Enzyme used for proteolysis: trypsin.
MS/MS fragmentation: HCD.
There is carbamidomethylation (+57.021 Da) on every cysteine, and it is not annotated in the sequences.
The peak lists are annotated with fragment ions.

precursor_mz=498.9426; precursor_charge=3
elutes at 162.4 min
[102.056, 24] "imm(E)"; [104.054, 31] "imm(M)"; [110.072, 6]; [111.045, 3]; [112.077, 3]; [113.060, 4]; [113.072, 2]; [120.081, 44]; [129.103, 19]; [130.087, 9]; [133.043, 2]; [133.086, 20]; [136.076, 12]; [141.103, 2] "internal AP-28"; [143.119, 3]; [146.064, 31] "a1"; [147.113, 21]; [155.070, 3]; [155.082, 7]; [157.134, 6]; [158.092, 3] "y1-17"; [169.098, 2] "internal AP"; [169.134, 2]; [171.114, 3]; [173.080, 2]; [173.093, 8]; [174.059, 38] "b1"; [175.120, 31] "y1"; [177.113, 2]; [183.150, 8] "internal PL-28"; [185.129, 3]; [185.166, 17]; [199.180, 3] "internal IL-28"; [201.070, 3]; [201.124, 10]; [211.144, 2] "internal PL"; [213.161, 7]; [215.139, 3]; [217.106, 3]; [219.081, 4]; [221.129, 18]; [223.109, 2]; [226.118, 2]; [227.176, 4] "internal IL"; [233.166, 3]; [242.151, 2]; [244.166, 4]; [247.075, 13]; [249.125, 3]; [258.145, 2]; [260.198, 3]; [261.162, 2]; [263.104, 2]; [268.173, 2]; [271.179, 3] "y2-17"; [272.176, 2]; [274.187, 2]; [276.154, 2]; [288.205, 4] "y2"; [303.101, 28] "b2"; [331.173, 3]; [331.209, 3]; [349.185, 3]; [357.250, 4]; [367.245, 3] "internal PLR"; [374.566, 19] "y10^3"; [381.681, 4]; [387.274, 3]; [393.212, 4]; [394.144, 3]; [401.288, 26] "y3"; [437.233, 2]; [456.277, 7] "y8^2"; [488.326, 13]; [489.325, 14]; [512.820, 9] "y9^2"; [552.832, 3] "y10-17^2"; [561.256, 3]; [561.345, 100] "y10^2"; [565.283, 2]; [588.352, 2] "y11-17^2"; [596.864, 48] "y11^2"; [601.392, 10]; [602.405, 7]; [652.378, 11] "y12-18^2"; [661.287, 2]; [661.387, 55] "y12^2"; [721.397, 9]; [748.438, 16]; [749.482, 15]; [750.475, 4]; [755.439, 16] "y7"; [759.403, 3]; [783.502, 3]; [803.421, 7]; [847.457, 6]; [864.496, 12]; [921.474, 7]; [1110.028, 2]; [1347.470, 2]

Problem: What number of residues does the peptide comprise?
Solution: Peptide length = 13 residues.

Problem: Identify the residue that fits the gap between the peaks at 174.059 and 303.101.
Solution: The peaks are 129.042 apart, matching glutamate (E) with residue mass 129.043.

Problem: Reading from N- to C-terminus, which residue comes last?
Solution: That is arginine (R).

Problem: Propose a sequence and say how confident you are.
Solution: [Acetyl]-MEAPLRPAADILR
Confidence: 0.99